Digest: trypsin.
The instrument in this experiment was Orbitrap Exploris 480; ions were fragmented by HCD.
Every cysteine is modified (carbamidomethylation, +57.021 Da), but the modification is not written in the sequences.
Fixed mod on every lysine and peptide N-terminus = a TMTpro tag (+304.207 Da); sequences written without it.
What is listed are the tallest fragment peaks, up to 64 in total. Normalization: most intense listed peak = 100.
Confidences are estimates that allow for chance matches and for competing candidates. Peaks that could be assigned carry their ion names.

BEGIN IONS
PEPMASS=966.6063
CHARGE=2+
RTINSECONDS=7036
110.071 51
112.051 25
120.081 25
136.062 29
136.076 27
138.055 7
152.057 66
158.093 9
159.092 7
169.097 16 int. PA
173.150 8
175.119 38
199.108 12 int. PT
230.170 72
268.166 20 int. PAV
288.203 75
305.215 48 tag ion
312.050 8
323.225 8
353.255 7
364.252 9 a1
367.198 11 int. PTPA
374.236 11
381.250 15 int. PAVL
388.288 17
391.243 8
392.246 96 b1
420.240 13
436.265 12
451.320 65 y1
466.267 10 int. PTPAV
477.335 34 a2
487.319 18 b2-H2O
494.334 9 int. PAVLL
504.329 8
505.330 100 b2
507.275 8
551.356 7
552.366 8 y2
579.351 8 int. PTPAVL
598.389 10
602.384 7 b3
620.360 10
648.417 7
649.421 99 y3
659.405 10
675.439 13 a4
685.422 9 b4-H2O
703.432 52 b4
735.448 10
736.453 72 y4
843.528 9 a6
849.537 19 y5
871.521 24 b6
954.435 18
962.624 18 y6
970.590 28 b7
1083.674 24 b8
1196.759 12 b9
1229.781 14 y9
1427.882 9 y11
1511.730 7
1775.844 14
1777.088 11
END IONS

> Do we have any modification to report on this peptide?
No modification to report.

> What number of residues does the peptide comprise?
Residue count: 13.

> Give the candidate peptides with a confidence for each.
SLPTPAVLLSPTK
Confidence in the match: 99%
Other contenders: none

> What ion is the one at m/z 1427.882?
m/z 1427.882 is due to y11, that is, the last 11 residues (PTPAVLLSPTK), charge 1+.

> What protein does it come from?
Palladin (PALLD, Q8WX93), residues 632 to 644.

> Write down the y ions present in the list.
y1, y2, y3, y4, y5, y6, y9 and y11.